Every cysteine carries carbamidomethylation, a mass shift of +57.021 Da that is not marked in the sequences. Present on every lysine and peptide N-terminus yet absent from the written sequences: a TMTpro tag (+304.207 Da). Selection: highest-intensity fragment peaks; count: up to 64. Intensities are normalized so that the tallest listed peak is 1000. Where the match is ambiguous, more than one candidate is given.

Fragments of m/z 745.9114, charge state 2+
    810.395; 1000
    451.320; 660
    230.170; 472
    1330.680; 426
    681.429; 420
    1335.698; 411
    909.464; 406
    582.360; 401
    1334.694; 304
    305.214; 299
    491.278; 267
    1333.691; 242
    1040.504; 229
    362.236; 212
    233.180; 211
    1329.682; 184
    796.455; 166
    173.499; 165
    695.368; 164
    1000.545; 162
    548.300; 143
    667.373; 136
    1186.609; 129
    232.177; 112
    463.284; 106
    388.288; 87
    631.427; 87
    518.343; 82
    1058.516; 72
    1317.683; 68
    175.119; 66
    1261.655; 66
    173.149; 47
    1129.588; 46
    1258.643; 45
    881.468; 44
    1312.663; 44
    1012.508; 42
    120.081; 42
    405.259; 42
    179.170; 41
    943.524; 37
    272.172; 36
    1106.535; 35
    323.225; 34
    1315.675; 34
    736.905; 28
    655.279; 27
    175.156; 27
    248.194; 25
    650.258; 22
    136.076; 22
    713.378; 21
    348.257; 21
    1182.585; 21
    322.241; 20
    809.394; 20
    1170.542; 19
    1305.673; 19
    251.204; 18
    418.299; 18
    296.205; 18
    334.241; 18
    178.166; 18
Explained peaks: 451.320 = y1 +K; 582.360 = y2 +M; 681.429 = y3 +V; 796.455 = y4 +D; 943.524 = y5 +F; 1000.545 = y6 +G; 1129.588 = y7 +E; 362.236 = b1 +G; 491.278 = b2 +E; 548.300 = b3 +G; 695.368 = b4 +F; 810.395 = b5 +D; 909.464 = b6 +V; 1040.504 = b7 +M; 334.241 = a1; 463.284 = a2; 667.373 = a4; 881.468 = a6; 1012.508 = a7; 736.905 = parent-H2O^2+; 120.081 = Imm-F; 305.214 = tag ion
Interpretation: GEGFDVMK, 0.99
Mods: only the fixed ones
Precursor mass error: -0.9 ppm
Intensity explained: 56%
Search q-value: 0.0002
Protein: Developmentally-regulated GTP-binding protein 2 (Drg2, A6HF46)
Organism: Rattus norvegicus
Measured neutral mass: 1489.808 Da
Residues whose order the peaks leave open: none

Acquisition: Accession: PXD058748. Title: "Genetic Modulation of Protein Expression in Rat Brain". The sample was prepared from Rattus norvegicus. Experimental condition: material: whole brain. The sample was digested using trypsin. The measurements used Orbitrap Fusion as the mass spectrometer and HCD for fragmentation.